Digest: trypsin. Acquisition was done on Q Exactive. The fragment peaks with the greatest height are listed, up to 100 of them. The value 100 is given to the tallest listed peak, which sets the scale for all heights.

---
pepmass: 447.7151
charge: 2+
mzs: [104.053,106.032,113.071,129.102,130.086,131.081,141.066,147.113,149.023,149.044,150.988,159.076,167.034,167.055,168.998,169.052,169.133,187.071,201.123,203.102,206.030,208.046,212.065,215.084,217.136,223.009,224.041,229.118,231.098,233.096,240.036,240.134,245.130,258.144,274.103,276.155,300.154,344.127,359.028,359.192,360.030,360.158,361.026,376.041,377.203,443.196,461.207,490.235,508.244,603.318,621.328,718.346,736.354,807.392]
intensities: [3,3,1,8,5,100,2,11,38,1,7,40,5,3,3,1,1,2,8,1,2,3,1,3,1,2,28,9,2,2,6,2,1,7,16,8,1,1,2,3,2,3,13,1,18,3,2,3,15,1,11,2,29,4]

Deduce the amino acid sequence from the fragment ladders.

The precursor has m/z 447.7151 and charge 2+, which gives a neutral mass of 893.416 Da.

y ions in order from the C-terminus, measured from water plus a proton (19.018):
y1 147.113: +128.095 = K
y2 276.155: +129.042 = E
y3 377.203: +101.048 = T
y4 508.244: +131.041 = M
y5 621.328: +113.084 = L/I
y6 736.354: +115.026 = D
y7 807.392: +71.038 = A
Between the last y ion and the whole peptide (MH+): 87.03 = S

b ladder as read from the N-terminus, with a proton (1.007) as the base:
b2 159.076: +158.069 = a gap, perhaps A + S, or G + T
b3 274.103: +115.027 = D

The peptide SADLMTEK is the match, with a theoretical mass of 893.416 Da. The ladders do not distinguish L from I.

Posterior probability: 99%
Annotated peaks:
104.053 Imm-M
129.102 y1-H2O
130.086 y1-NH3
131.081 a2
141.066 b2-H2O
147.113 y1
159.076 b2
187.071 int(AD)
201.123 int(DL-CO)
203.102 int(TE-CO)
215.084 int(MT-H2O)
217.136 int(LM-CO)
229.118 int(DL)
231.098 int(TE)
233.096 int(MT)
245.130 int(LM)
258.144 y2-H2O
274.103 b3
276.155 y2
300.154 int(ADL)
359.192 y3-H2O
360.158 int(DLM)
377.203 y3
461.207 int(DLMT)
490.235 y4-H2O
508.244 y4
603.318 y5-H2O
621.328 y5
718.346 y6-H2O
736.354 y6
807.392 y7